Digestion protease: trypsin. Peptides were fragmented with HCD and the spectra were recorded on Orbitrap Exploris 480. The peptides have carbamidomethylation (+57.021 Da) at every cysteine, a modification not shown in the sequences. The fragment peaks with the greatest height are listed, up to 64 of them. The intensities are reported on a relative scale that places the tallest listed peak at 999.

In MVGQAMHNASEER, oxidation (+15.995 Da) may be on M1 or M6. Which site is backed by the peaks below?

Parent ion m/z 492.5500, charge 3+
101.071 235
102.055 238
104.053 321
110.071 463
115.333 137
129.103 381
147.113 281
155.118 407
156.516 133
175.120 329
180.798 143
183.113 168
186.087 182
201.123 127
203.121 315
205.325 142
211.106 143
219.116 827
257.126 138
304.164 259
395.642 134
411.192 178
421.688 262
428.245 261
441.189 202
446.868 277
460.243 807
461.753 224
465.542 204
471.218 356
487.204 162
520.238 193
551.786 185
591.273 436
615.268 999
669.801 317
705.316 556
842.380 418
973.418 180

What is seen for y_8^2 at 487.204, y_11^2 at 615.268 and y_8 at 973.418 fits M1 and does not fit M6. Site assignment: M1 (M[+15.9949]VGQAMHNASEER).

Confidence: 99%
Annotated peaks: 101.07: Q immonium; 102.06: E immonium; 104.05: M immonium; 110.07: H immonium; 175.12: y_1; 183.11: b_2-CH4SO; 186.09: internal GQ; 219.12: a_2; 257.13: internal GQA; 304.16: y_2; 421.69: y_7^2; 471.22: precursor-CH4SO^3; 487.20: y_8^2; 520.24: y_4; 591.27: y_5; 615.27: y_11^2; 705.32: y_6; 842.38: y_7; 973.42: y_8